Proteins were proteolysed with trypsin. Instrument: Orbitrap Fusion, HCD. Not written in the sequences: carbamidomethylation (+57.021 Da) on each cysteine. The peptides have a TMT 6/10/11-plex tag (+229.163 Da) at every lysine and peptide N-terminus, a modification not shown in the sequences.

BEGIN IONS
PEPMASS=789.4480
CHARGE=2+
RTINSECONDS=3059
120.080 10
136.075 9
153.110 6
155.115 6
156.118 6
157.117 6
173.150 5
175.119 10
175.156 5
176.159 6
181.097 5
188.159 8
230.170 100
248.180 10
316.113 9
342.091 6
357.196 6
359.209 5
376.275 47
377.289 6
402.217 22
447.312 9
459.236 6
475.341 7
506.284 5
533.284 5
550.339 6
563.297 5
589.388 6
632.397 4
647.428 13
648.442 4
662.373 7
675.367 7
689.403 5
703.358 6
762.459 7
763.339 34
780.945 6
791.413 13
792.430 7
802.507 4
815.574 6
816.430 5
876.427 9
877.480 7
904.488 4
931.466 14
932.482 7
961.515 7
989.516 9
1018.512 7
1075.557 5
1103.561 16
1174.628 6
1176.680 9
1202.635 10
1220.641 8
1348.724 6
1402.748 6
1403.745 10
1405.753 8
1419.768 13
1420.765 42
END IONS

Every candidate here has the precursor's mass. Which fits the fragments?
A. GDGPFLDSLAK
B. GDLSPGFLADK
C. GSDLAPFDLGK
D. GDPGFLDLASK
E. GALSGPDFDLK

A
Matched fragment ions of the b and y series: 12 for A, 4 for B, 2 for C, 9 for D and 2 for E.

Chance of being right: 99%
Assignments: y1 (376.275), y2 (447.312), y4 (647.428), y5 (762.459), y9 (1176.680), b2 (402.217), b3 (459.236), b5 (703.358), b6 (816.430), b7 (931.466), b8 (1018.512), b10 (1202.635), a5 (675.367), a10 (1174.628), parent-NH3²⁺ (780.945), imm(F) (120.080), cleaved tag (230.170)